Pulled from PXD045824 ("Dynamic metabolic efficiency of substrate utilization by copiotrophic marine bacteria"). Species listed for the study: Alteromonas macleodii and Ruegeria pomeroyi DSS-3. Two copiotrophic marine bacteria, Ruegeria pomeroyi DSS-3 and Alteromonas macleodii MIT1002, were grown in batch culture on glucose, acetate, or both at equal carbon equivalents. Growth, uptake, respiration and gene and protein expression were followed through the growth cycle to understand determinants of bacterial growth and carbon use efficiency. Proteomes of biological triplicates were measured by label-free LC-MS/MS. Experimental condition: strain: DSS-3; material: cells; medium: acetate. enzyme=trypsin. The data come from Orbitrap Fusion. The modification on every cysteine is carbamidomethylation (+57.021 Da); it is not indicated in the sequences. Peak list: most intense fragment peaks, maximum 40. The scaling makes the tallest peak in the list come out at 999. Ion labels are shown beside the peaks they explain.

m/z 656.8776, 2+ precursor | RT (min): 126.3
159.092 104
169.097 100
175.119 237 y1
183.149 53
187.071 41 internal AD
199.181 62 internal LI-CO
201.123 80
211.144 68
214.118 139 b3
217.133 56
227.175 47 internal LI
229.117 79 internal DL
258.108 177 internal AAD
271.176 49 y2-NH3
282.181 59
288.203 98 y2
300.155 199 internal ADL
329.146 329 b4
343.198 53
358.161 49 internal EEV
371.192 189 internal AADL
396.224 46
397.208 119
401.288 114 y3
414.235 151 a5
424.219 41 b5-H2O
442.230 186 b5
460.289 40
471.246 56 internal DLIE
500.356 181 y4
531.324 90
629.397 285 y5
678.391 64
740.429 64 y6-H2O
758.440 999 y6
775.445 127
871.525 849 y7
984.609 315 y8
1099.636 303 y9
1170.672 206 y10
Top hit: AAADLIEEVILR [confident]
Backbone bonds with an ion: 10 of 11
Species: Ruegeria pomeroyi
Observed mass: 1311.741 Da
Residues the ladder does not order: none
Probable co-eluting peptide: VTGTDAWSWDAPFALTAR (3+, m/z 655.65): b2 = 201.123 | y4 = 460.289 | y5 = 531.324 | y6 = 678.391 | y7 = 775.445